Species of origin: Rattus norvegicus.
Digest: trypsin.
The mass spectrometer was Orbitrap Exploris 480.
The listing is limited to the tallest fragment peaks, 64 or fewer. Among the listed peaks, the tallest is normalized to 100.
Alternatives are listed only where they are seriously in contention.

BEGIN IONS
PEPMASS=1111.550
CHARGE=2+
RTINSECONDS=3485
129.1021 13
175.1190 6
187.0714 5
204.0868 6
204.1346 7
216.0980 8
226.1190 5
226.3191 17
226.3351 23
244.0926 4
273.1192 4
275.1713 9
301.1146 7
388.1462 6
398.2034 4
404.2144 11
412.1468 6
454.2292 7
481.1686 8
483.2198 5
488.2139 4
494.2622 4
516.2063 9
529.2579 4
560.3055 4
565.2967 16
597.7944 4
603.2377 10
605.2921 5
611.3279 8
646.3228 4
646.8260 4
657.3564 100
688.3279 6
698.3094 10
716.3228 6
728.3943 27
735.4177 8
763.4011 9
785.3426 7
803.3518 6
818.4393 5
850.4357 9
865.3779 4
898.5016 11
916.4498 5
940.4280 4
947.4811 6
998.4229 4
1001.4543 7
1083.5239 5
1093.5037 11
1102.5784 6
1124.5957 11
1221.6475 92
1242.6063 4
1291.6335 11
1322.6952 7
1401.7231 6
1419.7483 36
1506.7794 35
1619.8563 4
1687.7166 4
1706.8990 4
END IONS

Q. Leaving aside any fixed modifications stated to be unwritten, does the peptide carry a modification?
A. No, none.

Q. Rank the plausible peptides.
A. SQGGGESISPTPPEGLAPGVEAGK (confidence 99%)

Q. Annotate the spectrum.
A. 129.1021: y_1-18 | 187.0714: GE internal | 204.1346: y_2 | 216.0980: b_2 | 226.1190: APG internal | 244.0926: GGE internal | 273.1192: b_3 | 275.1713: y_3 | 301.1146: GGGE internal | 404.2144: y_4 | 454.2292: PGVEA internal | 488.2139: a_6 | 494.2622: PPEGL internal | 516.2063: b_6 | 560.3055: y_6 | 565.2967: PPEGLA internal | 603.2377: b_7 | 611.3279: y_13^2 | 657.3564: y_7 | 688.3279: a_8 | 698.3094: b_8-18 | 716.3228: b_8 | 728.3943: y_8 | 785.3426: b_9-18 | 803.3518: b_9 | 898.5016: y_10 | 1001.4543: b_11 | 1124.5957: y_12 | 1221.6475: y_13 | 1322.6952: y_14 | 1419.7483: y_15 | 1506.7794: y_16 | 1619.8563: y_17 | 1706.8990: y_18

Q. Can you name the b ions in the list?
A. b2, b3, b6, b7, b8, b9 and b11.

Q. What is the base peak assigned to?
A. Ion y_7 is the peak at m/z 657.3564: the last 7 residues (PGVEAGK), charge 1+.